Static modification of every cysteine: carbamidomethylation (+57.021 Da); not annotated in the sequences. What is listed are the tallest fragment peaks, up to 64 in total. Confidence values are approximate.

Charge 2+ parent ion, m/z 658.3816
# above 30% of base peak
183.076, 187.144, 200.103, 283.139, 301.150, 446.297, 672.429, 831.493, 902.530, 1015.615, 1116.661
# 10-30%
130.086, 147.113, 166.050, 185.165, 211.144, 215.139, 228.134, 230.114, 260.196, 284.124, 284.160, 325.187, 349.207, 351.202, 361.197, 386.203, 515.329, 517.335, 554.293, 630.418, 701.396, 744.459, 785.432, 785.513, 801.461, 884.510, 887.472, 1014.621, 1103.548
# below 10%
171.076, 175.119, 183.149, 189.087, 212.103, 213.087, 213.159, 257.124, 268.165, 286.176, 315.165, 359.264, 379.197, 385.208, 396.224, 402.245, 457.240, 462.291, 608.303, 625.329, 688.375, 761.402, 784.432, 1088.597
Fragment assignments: 147.113 [y1 +K], 260.196 [y2 +L], 359.264 [y3 +V], 446.297 [y4 +S], 517.335 [y5 +A], 630.418 [y6 +L], 744.459 [y7 +N], 831.493 [y8 +S], 902.530 [y9 +A], 1015.615 [y10 +L], 1116.661 [y11 +T], 200.103 [b2 +AQ], 301.150 [b3 +T], 130.086 [y1-17], 183.076 [b2-17], 283.139 [b3-18], 284.124 [b3-17], 396.224 [b4-18], 554.293 [b6-18], 185.165 [internal VL-28], 187.144 [internal TL-28], 212.103 [internal QT-18], 213.159 [internal VL], 215.139 [internal TL], 228.134 [internal NL], 230.114 [internal QT], 268.165 [internal TLA-18], 286.176 [internal TLA], 315.165 [internal SNL], 386.203 [internal LASN]
Assignment: AQTLASNLASVLK
Confidence: high, 99%
Modified residues: none
Molecular formula: C57H102N16O19
Precursor mass error: -1.6 ppm
Intensity explained: 66%
From protein: 4-coumarate--CoA ligase-like 9 (KK1_038861, A0A151RB04)
Position in protein: 71-83
Organism: Cajanus cajan
Measured neutral mass: 1314.749 Da
Residues the ladder does not order: A1-Q2

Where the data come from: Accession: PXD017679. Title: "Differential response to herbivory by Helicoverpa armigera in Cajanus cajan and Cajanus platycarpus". organism=Cajanus cajan. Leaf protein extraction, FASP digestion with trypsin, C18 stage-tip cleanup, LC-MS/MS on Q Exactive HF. Peptides were generated by digestion with trypsin. Acquisition instrument: Q Exactive HF.